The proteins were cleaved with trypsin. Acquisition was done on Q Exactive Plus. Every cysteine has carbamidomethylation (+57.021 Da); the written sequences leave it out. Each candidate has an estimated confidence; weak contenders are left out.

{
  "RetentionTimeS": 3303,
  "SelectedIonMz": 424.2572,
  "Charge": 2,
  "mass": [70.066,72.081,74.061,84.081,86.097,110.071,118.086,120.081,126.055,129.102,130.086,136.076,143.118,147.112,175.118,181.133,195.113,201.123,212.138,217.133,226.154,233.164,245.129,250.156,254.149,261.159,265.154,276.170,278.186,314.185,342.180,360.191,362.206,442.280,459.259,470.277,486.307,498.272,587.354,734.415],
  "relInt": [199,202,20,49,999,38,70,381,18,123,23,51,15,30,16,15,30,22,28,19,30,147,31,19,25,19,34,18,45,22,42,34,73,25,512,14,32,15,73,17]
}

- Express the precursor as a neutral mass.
  Taking the proton mass 1.00728 off the m/z and then multiplying by 2 gives 846.500 Da.

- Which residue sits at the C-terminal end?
  V (valine).

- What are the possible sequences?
  LFKPPFV, 0.99

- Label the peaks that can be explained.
  imm. P (70.066), imm. V (72.081), imm. K-17 (84.081), imm. L/I (86.097), y1 (118.086), imm. F (120.081), int. PP (195.113), int. PF-28 (217.133), int. KP (226.154), a2 (233.164), int. PF (245.129), b2 (261.159), y2 (265.154), int. FK (276.170), int. PPF (342.180), y3 (362.206), y4 (459.259), int. FKPP (470.277), b4 (486.307), y5 (587.354), y6 (734.415)

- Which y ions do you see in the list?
  y1, y2, y3, y4, y5 and y6.

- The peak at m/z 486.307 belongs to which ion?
  The ion at m/z 486.307 is b4, corresponding to the first 4 residues (LFKP), charge 1+.

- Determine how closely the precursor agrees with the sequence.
  theoretical_mz=424.2575; error=-0.6 ppm.